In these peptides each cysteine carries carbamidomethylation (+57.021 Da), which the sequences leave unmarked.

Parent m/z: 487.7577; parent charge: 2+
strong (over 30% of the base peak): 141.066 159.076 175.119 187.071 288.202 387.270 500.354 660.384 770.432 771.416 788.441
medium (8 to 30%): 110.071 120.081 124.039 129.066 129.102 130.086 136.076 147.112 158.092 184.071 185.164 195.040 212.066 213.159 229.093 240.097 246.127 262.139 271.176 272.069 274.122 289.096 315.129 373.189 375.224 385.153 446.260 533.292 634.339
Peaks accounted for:
y(1)+ +R 175.119
y(2)+ +L 288.202
y(3)+ +V 387.270
y(4)+ +I 500.354
y(5)+ +C 660.384
y(6)+ +Q 788.441
b(2)+ +GE 187.071
b(3)+ +Q 315.129
y(1)-NH3+ 158.092
y(2)-NH3+ 271.176
y(6)-NH3+ 771.416
a(2)+ 159.076
internal IV-CO 185.164
internal IV 213.159
internal CI-CO 246.127
internal CI 274.122
internal QC 289.096
internal CIV 373.189
Ranking:
1. GEQCIVLR (prob. 99%)
Molecular formula: C40H71N13O13S | Calculated mass: 973.5015 Da | Precursor error: -0.7 ppm | Explained intensity: 61%

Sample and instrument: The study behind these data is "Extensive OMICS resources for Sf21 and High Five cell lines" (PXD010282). Species listed for the study: Spodoptera frugiperda and Trichoplusia ni. Recorded for this sample: strain: Sf21; material: cells; extract: tryptic peptides, high pH reversed-phase prefractionated; method: MaxQuant Andromeda peak list, HCD FTMS. Protein digestion was performed with trypsin. Fragments with a clear isotope pattern were recalculated as singly charged ions.